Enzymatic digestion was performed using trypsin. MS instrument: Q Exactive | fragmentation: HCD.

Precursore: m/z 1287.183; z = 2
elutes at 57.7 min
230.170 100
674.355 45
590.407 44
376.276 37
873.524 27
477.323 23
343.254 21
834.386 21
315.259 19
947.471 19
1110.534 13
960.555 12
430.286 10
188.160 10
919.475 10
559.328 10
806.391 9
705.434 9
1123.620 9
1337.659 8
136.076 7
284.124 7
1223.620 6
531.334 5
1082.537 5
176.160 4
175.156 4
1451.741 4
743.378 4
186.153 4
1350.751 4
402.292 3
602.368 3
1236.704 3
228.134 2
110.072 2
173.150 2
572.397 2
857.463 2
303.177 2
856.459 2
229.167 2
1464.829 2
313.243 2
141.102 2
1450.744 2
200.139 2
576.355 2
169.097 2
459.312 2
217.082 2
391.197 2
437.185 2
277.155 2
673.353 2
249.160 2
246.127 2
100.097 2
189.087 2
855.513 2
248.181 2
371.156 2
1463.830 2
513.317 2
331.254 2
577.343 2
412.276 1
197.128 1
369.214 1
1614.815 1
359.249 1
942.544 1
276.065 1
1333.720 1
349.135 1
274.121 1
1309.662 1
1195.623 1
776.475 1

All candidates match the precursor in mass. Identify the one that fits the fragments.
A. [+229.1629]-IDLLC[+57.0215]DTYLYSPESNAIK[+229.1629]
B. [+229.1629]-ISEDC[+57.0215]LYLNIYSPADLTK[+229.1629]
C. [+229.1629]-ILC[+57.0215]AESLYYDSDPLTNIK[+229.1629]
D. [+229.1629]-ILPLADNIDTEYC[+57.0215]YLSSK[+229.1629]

B, i.e. [+229.1629]-ISEDC[+57.0215]LYLNIYSPADLTK[+229.1629]. How many b and y ions match? 4 for A, 21 for B, 2 for C and 2 for D.

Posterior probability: 99%
Ions assigned: tag ion (230.170); b4 (674.355); y3 (590.407); y1 (376.276); y6 (873.524); y2 (477.323); b1 (343.254); b5 (834.386); a1 (315.259); b6 (947.471); b7 (1110.534); y7 (960.555); b2 (430.286); a6 (919.475); b3 (559.328); a5 (806.391); y4 (705.434); y8 (1123.620); b9 (1337.659); immonium Y (136.076); internal PAD (284.124); b8 (1223.620); a3 (531.334); a7 (1082.537); y10 (1350.751); a2 (402.292); y9 (1236.704); internal LN (228.134); y3-H2O (572.397); y11 isotope (1464.829); internal PA-CO (141.102); b10 (1450.744); internal LN-CO (200.139); internal PA (169.097); y2-H2O (459.312); internal SE (217.082); internal YLN (391.197); internal C[+57.0215]LY (437.185); internal LY (277.155); internal LY-CO (249.160); internal C[+57.0215]L-CO (246.127); internal SE-CO (189.087); y6-H2O (855.513); internal SPAD (371.156); y11 (1463.830); b2-H2O (412.276); y1-NH3 (359.249); y7-H2O (942.544); internal DC[+57.0215] (276.065); y10-NH3 (1333.720); internal C[+57.0215]L (274.121); a9 (1309.662); a8 (1195.623); y5 (776.475)